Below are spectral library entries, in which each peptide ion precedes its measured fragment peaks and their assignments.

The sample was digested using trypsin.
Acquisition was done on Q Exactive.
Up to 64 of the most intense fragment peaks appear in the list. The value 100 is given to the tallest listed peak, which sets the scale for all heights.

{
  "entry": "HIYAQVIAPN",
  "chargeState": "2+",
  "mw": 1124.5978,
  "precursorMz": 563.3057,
  "mz": [101.07, 108.01, 110.07, 117.21, 120.08, 122.25, 129.10, 130.09, 133.06, 136.07, 139.49, 141.10, 146.04, 146.05, 147.11, 153.08, 160.64, 167.05, 169.10, 175.12, 183.15, 197.13, 197.25, 201.12, 208.37, 209.14, 213.09, 215.14, 220.45, 223.15, 230.11, 233.62, 237.13, 243.13, 247.97, 251.15, 263.72, 281.01, 300.06, 321.08, 321.12, 344.43, 370.43, 396.20, 399.48, 414.21, 432.09, 462.23, 485.25, 499.32, 502.28, 510.46, 544.31, 545.30, 557.94, 605.33, 613.31, 657.39, 712.38, 786.44, 825.46, 885.50, 896.50, 928.55],
  "I": [3, 3, 27, 3, 4, 4, 25, 4, 12, 5, 7, 4, 3, 5, 3, 3, 3, 3, 8, 6, 5, 4, 4, 3, 6, 10, 16, 10, 6, 8, 100, 4, 5, 4, 4, 7, 5, 6, 6, 5, 4, 13, 12, 6, 11, 6, 6, 3, 6, 5, 3, 3, 8, 9, 4, 4, 17, 6, 12, 5, 6, 5, 9, 3],
  "assignment": ["imm Q", "", "imm H", "", "", "", "", "", "y1", "imm Y", "", "int AP-CO", "", "", "", "", "", "", "int AP", "", "", "", "", "", "", "", "y2-NH3", "", "", "a2", "y2", "", "", "", "", "b2", "", "", "", "", "", "", "", "b3-H2O", "", "b3", "", "int YAQV", "b4", "", "", "", "", "", "", "", "b5", "", "b6", "", "b7", "", "b8", ""]
}
Match probability: 0.99

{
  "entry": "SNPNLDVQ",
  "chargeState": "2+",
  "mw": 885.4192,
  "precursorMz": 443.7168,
  "mz": [101.07, 102.06, 103.85, 108.04, 115.05, 117.23, 122.27, 127.64, 129.10, 130.05, 133.38, 139.52, 142.03, 146.08, 147.08, 153.12, 157.06, 167.04, 167.08, 168.82, 174.09, 177.58, 184.11, 185.05, 187.04, 187.11, 197.31, 202.08, 208.42, 212.10, 220.49, 228.13, 233.65, 246.15, 248.01, 263.78, 281.06, 300.10, 321.15, 321.19, 325.19, 344.53, 359.03, 370.50, 396.15, 399.54, 399.60, 413.18, 422.20, 423.19, 432.19, 440.21, 468.93, 510.57, 511.29, 526.26, 539.28, 565.22, 574.32, 607.24, 612.50, 624.26, 641.29, 748.18],
  "I": [6, 6, 3, 2, 11, 2, 2, 2, 2, 70, 2, 4, 3, 4, 100, 2, 15, 7, 2, 2, 6, 2, 5, 10, 2, 3, 2, 25, 3, 31, 4, 3, 3, 6, 2, 3, 4, 4, 2, 4, 4, 11, 3, 8, 5, 4, 3, 3, 3, 9, 4, 52, 4, 2, 5, 3, 9, 2, 2, 2, 2, 3, 2, 2],
  "assignment": ["imm Q", "", "", "", "", "", "", "", "", "y1-NH3", "", "", "", "", "y1", "", "", "", "", "", "a2", "", "int NP-CO", "b2-NH3", "", "", "", "b2", "", "int NP", "", "y2-H2O", "", "y2", "", "", "", "", "", "", "int PNL", "", "", "", "b4-NH3", "", "", "b4", "", "", "", "int PNLD", "", "", "", "b5", "int PNLDV", "", "", "", "", "b6-NH3", "b6", ""]
}
Match probability: 0.98